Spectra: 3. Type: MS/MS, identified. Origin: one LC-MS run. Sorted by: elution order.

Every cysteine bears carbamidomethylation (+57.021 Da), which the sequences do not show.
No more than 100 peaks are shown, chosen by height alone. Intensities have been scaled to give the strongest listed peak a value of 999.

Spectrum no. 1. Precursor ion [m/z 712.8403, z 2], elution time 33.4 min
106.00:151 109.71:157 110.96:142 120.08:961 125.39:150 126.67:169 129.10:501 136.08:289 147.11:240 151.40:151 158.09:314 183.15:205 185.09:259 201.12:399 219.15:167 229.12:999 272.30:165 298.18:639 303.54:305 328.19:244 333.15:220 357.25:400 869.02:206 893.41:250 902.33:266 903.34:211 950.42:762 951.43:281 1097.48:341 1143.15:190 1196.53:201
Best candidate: IDVFGGDESGLMGK (fairly confident)
PTMs: none
Backbone bonds with an ion: 5 of 13
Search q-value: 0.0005
Order not shown by the fragments: I1-D2, G6-G13
Matched peaks: b2 = 229.12; Imm-F = 120.08; y10 = 950.42; y1-H2O = 129.10; a2 = 201.12; y11 = 1097.48; y10+i = 951.43; y9 = 893.41; b3 = 328.19; y1 = 147.11

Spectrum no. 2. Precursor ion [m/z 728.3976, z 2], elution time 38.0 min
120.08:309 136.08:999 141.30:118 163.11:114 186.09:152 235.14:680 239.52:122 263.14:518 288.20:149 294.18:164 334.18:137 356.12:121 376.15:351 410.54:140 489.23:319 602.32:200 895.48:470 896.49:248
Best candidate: VYANLPYDIIFK (fairly confident)
PTMs: none
Backbone bonds with an ion: 4 of 11
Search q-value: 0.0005
Order not shown by the fragments: V1-Y2, N4-L5, P6-I10, F11-K12
Matched peaks: Imm-Y = 136.08; a2 = 235.14; b2 = 263.14; y7 = 895.48; int PYD = 376.15; int LPYD = 489.23; Imm-F = 120.08; y7+i = 896.49; int PYDII = 602.32; y2 = 294.18; int AN = 186.09; b3 = 334.18

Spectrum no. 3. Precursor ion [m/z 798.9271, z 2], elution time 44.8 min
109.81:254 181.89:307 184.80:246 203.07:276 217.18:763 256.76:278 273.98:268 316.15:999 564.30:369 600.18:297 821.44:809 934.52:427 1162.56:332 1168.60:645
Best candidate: SDLISFLGSIATSGTK (fairly confident)
PTMs: none
Backbone bonds with an ion: 6 of 15
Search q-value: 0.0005
Order not shown by the fragments: S1-D2, S5-F6, G8-I10, A11-K16
Matched peaks: b3 = 316.15; y9 = 821.44; y12 = 1168.60; y10 = 934.52; y6 = 564.30; b2 = 203.07

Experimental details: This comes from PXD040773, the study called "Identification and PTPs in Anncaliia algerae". The sample was taken from Anncaliia algerae. Digested with trypsin. Instrument: Q Exactive HF (fragmentation by HCD).